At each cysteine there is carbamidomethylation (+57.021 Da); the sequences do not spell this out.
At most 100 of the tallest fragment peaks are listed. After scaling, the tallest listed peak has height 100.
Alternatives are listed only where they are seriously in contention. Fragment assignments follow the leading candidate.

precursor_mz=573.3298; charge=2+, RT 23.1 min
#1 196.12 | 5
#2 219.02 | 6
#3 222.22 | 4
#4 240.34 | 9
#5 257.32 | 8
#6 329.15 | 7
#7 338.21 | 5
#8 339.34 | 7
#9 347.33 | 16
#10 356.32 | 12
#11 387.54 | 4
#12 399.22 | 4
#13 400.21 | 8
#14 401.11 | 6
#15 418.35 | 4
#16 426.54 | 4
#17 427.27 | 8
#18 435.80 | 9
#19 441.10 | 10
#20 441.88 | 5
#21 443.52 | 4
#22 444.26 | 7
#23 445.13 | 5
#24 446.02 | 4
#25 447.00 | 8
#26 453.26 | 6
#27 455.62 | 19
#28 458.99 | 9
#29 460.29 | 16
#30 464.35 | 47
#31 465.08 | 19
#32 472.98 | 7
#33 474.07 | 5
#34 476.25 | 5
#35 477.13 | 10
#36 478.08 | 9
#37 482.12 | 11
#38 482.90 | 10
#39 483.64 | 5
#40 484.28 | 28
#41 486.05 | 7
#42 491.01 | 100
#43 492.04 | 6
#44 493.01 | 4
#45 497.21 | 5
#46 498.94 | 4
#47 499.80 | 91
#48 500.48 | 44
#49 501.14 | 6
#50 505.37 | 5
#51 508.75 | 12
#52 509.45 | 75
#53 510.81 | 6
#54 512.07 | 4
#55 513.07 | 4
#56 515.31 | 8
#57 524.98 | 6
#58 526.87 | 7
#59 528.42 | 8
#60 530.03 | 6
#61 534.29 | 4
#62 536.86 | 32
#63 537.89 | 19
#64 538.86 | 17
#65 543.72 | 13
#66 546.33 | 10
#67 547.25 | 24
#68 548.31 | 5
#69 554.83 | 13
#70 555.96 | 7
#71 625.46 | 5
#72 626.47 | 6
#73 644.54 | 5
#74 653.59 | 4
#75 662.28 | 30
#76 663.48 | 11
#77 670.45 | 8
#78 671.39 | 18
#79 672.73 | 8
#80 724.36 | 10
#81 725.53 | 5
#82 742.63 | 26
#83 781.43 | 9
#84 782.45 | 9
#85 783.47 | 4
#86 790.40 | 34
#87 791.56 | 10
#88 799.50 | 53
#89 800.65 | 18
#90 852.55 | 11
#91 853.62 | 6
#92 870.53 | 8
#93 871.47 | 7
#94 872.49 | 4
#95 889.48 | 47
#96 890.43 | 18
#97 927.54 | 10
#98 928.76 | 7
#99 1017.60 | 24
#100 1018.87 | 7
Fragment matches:
mz,ion
219.02,y2
347.33,y3
476.25,y4
547.25,y5
662.28,y6
790.40,y7
889.48,y8
1017.60,y9
509.45,y9 2+
257.32,b2
356.32,b3
484.28,b4
670.45,b6
799.50,b7
927.54,b8
464.35,b8 2+
499.80,b9 2+
329.15,y3-H2O
338.21,b3-H2O
339.34,b3-NH3
781.43,b7-H2O
548.31,y5 iso1
663.48,y6 iso1
791.56,y7 iso1
800.65,b7 iso1
890.43,y8 iso1
Putative peptide: KKVKDAEKAE, probability 99%
Calculated mass: 1144.6452 Da | Mass error: -0.1 ppm | Share of listed intensity explained: 45% | Bonds covered: 9 of 9 | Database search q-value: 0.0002 | Taxon: Schizosaccharomyces pombe | Residues whose order the peaks leave open: none

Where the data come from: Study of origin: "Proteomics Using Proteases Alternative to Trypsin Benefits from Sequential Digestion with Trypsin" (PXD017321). In terms of species, the sample is from Schizosaccharomyces pombe OY26. Experimental condition: strain: oy26; material: whole cell lysate; extract: in-gel digest with GluC. Protease for the digest: Glu-C. Data were collected with CID fragmentation on LTQ Orbitrap Elite. Low-resolution MS/MS; allow 0.5 m/z on fragment masses.